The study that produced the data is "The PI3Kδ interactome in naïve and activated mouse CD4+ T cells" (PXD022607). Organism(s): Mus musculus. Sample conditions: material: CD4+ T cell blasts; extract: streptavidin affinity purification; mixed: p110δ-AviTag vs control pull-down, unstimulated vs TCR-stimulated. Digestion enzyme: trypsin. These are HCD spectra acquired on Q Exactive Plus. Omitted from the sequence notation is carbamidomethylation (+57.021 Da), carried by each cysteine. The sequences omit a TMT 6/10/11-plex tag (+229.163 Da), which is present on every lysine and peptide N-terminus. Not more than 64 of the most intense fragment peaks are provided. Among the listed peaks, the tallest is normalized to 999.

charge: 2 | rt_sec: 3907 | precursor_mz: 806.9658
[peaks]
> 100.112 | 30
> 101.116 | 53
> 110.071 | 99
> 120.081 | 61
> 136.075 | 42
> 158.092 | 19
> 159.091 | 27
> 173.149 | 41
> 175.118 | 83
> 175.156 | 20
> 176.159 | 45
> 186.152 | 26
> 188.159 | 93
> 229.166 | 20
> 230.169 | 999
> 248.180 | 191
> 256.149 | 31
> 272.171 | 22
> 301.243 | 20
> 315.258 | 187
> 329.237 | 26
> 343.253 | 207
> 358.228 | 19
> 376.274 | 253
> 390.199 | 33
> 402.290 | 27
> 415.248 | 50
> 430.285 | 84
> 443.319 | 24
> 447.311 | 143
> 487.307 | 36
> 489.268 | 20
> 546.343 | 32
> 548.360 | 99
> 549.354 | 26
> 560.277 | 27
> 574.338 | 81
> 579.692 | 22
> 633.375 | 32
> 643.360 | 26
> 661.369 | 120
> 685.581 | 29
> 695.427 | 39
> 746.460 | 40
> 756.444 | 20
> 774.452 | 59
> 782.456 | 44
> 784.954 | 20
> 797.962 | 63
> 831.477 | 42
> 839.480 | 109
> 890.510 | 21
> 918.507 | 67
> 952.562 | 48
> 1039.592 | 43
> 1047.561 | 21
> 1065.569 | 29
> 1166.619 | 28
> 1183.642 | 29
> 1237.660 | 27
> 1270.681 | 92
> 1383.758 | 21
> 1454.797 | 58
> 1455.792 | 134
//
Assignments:
120.081: Imm-F
230.169: whole tag
315.258: a1
343.253: b1
376.274: y1
402.290: a2
430.285: b2
447.311: y2
487.307: b3
546.343: a4
548.360: y3
574.338: b4
633.375: a5
643.360: b5-H2O
661.369: b5
695.427: y4
746.460: a6
756.444: b6-H2O
774.452: b6
782.456: y5
797.962: precursor-H2O 2+
831.477: b7
839.480: y6
890.510: a8
918.507: b8
952.562: y7
1039.592: y8
1047.561: b9-H2O
1065.569: b9
1166.619: b10
1183.642: y10
1237.660: b11
1270.681: y11
Best match: LSGSSLGSFTAK (near certain, 99%)
Calculated mass: 1611.9238 Da | Error: -4.2 ppm | Matched intensity: 70% | Species: Mus musculus